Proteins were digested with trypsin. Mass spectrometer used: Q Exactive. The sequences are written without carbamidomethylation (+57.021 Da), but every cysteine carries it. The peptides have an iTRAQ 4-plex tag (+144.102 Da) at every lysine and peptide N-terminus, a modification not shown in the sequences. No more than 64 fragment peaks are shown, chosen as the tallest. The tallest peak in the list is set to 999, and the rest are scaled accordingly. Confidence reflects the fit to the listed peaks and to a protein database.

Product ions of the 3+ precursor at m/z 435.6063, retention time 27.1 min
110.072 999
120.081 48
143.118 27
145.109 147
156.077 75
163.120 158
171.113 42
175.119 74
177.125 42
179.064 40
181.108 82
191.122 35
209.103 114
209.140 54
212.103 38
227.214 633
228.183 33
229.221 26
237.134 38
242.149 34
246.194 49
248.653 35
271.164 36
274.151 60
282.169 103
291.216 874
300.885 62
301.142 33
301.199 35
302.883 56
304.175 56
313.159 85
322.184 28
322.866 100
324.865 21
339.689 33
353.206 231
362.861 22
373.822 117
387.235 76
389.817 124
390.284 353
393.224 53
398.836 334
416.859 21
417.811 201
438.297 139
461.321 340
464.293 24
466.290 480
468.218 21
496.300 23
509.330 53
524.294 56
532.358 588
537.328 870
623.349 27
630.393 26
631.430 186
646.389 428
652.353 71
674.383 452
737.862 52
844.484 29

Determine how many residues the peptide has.
The peptide is 10 residues long.

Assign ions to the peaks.
291.216 is y1; 390.284 is y2; 461.321 is y3; 532.358 is y4; 631.430 is y5; 282.169 is b1; 353.206 is b2; 466.290 is b3; 537.328 is b4; 674.383 is b5; 387.235 is b6^2; 438.297 is a3; 509.330 is a4; 646.389 is a5; 143.118 is int. VA-28; 171.113 is int. VA; 181.108 is int. AH-28; 209.103 is int. AH; 209.140 is int. HV-28; 237.134 is int. HV; 242.149 is int. VAA; 393.224 is int. ALAH; 110.072 is H immonium; 145.109 is intact tag

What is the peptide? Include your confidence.
1. HALAHVAAVK - confident